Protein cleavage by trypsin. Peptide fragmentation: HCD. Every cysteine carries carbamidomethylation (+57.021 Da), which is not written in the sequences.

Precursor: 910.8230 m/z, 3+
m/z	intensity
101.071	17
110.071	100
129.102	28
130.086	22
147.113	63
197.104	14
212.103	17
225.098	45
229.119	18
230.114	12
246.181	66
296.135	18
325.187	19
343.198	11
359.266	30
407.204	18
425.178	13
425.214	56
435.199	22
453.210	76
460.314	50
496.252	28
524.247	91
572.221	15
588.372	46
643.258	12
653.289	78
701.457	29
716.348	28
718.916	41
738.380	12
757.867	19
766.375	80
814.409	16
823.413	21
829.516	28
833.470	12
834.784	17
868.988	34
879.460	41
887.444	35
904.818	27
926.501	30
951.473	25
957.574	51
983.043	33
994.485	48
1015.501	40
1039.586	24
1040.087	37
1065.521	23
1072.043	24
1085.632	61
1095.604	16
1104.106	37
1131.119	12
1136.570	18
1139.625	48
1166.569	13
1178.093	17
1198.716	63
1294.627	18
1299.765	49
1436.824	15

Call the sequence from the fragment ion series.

Precursor at m/z 910.8230 and 3+, hence neutral mass 2729.447 Da.

Take water plus a proton (19.018) as the start and read the y series from the C-terminus:
y1 147.113: +128.095 = K
y2 246.181: +99.068 = V
y3 359.266: +113.085 = L/I
y4 460.314: +101.048 = T
y5 588.372: +128.058 = Q
y6 701.457: +113.085 = L/I
y7 829.516: +128.059 = Q
y8 957.574: +128.058 = Q
y9 1085.632: +128.058 = Q
y10 1198.716: +113.084 = L/I
y11 1299.765: +101.049 = T
y12 1436.824: +137.059 = H
Going from the last y ion to the whole peptide (MH+): 1293.63 = a stretch that the mass alone does not identify

b ions in order from the N-terminus, measured from a proton (1.007):
b2 229.119: +228.112 = a mass that would fit D + L/I, or E + V, or M + P
b4 453.210: +224.091 = a mass that would fit H + S
b5 524.247: +71.037 = A
b6 653.289: +129.042 = E
b7 766.375: +113.086 = L/I
b8 879.460: +113.085 = L/I
b9 994.485: +115.025 = D
b10 1065.521: +71.036 = A
b11 1166.569: +101.048 = T
b12 1294.627: +128.058 = Q

Combined: <gap 228.112><gap 224.091>AELLDATQHTLQQQLQTLVK. These steps give only the mass of each gap. Mass does not tell L from I, so L stands for either.

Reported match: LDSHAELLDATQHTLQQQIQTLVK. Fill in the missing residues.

228.112 Da is LD, whose residues add up to 228.111.
224.091 Da is SH, whose residues add up to 224.091.
Calculated mass 2729.435 Da; observed 2729.447 Da.

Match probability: 0.99
Explained peaks: 101.071 is immonium Q; 110.071 is immonium H; 129.102 is y1-H2O; 130.086 is y1-NH3; 147.113 is y1; 197.104 is int SH-CO; 212.103 is int TQ-H2O; 225.098 is int SH; 229.119 is b2; 230.114 is int TQ; 246.181 is y2; 296.135 is int SHA; 325.187 is int TLQ-H2O; 343.198 is int TLQ; 359.266 is y3; 425.178 is int SHAE; 425.214 is a4; 435.199 is b4-H2O; 453.210 is b4; 460.314 is y4; 496.252 is a5; 524.247 is b5; 588.372 is y5; 653.289 is b6; 701.457 is y6; 716.348 is b13²⁺; 718.916 is y12²⁺; 738.380 is a7; 757.867 is b14-H2O²⁺; 766.375 is b7; 814.409 is b15-H2O²⁺; 823.413 is b15²⁺; 829.516 is y7; 833.470 is y14²⁺; 834.784 is y22³⁺; 868.988 is y15²⁺; 879.460 is b8; 887.444 is b16²⁺; 904.818 is prec-H2O³⁺; 926.501 is y16²⁺; 951.473 is b17²⁺; 957.574 is y8; 983.043 is y17²⁺; 994.485 is b9; 1015.501 is b18²⁺; 1039.586 is y18²⁺; 1040.087 is y18²⁺ M+1; 1065.521 is b10; 1072.043 is b19²⁺; 1085.632 is y9; 1104.106 is y19²⁺; 1131.119 is y20-NH3²⁺; 1139.625 is y20²⁺; 1166.569 is b11; 1178.093 is b21-NH3²⁺; 1198.716 is y10; 1294.627 is b12; 1299.765 is y11; 1436.824 is y12